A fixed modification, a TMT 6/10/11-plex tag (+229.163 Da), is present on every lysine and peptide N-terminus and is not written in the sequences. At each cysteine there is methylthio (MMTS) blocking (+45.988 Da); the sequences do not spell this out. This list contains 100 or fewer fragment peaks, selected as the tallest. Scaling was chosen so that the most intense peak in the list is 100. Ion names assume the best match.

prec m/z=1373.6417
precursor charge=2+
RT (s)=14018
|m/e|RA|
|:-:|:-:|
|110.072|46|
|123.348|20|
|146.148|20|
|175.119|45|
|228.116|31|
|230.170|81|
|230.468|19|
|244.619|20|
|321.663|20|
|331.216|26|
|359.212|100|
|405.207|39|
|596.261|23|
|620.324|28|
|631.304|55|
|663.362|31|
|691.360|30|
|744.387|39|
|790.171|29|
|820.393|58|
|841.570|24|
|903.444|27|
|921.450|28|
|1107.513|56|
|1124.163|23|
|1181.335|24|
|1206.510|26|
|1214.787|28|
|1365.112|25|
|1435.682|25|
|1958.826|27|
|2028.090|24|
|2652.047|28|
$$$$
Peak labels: b1 at 359.21, tag ion at 230.17, y9 at 1107.51, y5 at 631.30, immonium H at 110.07, y1 at 175.12, y6 at 744.39, y3 at 405.21, a4 at 663.36, b4 at 691.36, b3 at 620.32, b6 at 921.45, b6-H2O at 903.44, a1 at 331.22, b10-H2O at 1435.68, prec-NH3++ at 1365.11
Potential peptides:
* EFNAETFTFHADICTLPETER, very high
Elemental formula: C118[13C]4H181N28[15N]O39S2
Calculated mass: 2745.2617 Da
Explained intensity: 61%
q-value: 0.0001
Protein match: Albumin (ALB, P49065)
Species: Oryctolagus cuniculus
Stretches of unproven order: F2-N3, E5-T6, F7-D12, I13-T15, P17-E18, T19-E20

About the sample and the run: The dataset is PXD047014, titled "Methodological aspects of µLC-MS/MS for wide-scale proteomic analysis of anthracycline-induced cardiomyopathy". The sample material stems from Oryctolagus cuniculus. The protein sample was treated with trypsin for digestion. Measured on Q Exactive (HCD).